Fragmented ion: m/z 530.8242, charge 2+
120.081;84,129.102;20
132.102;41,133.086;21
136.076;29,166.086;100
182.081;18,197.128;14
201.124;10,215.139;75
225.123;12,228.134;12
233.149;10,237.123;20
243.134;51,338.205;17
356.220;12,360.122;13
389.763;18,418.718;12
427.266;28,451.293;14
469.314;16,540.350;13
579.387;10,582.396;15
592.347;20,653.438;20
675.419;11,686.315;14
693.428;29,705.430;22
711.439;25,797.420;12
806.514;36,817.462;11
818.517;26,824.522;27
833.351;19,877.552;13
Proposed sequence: ELLLKNIAF (confidence 0.99)
Monoisotopic mass: 1059.6328 Da; Precursor mass error: +1.0 ppm; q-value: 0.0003; Precursor neutral mass: 1059.634 Da
Peak assignments: y1+ at 166.086; y2+ at 237.123; y5+ at 592.347; y6+ at 705.430; y7+ at 818.517; b2+ at 243.134; b3+ at 356.220; b6+ at 711.439; b7+ at 824.522; b2-H2O+ at 225.123; b3-H2O+ at 338.205; b4-H2O+ at 451.293; b5-H2O+ at 579.387; b6-H2O+ at 693.428; b7-H2O+ at 806.514; b8-H2O+ at 877.552; a2+ at 215.139; int NI at 228.134; int KNIA at 427.266; int LLKN at 469.314; F immonium at 120.081

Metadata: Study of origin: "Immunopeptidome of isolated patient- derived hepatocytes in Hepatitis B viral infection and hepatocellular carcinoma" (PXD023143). The origin of the sample is Homo sapiens. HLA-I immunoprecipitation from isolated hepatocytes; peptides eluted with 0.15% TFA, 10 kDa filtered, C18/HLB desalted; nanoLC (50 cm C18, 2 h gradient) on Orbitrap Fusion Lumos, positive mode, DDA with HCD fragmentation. Sample conditions: extract: HLA-I bound peptides (immunoprecipitation). The peptides were not produced by a protease digestion step. Fragment spectra were generated by HCD and measured on Orbitrap Fusion Lumos.